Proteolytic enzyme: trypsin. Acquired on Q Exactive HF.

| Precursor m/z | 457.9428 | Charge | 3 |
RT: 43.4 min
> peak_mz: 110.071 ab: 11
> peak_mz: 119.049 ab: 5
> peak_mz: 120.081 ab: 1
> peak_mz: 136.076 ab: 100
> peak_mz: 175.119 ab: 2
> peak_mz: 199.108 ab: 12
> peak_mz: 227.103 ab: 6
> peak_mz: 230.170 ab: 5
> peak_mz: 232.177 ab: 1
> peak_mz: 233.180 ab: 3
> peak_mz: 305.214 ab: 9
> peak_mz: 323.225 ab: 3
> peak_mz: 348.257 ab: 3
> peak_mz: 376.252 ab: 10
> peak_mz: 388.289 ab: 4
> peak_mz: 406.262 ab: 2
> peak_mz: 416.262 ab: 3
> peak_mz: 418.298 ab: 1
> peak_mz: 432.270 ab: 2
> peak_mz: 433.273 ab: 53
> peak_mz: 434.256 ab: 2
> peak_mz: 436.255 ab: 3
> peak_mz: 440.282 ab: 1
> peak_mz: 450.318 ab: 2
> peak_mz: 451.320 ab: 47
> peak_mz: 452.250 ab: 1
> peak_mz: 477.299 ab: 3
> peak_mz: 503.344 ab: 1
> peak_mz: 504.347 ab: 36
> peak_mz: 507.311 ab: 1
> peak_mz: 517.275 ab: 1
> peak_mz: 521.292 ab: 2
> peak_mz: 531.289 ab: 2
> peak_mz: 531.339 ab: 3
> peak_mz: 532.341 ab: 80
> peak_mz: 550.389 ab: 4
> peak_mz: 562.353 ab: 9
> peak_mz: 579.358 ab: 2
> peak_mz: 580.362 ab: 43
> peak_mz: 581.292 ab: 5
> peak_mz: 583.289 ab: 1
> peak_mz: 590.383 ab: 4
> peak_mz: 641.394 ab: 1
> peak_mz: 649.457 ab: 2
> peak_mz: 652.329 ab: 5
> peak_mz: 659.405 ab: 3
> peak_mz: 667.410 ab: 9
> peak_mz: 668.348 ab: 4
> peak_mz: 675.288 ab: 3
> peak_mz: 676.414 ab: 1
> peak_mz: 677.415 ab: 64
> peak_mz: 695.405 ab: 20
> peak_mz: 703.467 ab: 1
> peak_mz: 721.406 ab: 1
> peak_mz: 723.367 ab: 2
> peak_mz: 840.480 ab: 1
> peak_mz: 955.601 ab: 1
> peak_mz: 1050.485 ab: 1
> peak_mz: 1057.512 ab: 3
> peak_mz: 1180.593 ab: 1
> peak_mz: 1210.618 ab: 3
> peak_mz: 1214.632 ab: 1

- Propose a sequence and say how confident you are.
  (+304.21)-AGVYPEK(+304.21) [99%]

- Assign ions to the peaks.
  136.076 immonium Y | 199.108 internal PE-CO | 227.103 internal PE | 305.214 tag ion | 348.257 a1 | 376.252 b1 | 433.273 b2 | 451.320 y1 | 504.347 a3 | 532.341 b3 | 562.353 y2-H2O | 580.362 y2 | 659.405 y3-H2O | 667.410 a4 | 677.415 y3 | 695.405 b4 | 840.480 y4

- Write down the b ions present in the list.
  b1, b2, b3 and b4.

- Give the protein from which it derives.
  Dynamin-2 (Dnm2, P39052), residues 623 to 629.

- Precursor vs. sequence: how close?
  Taking 457.9424 as the calculated m/z, the error equals +0.8 ppm.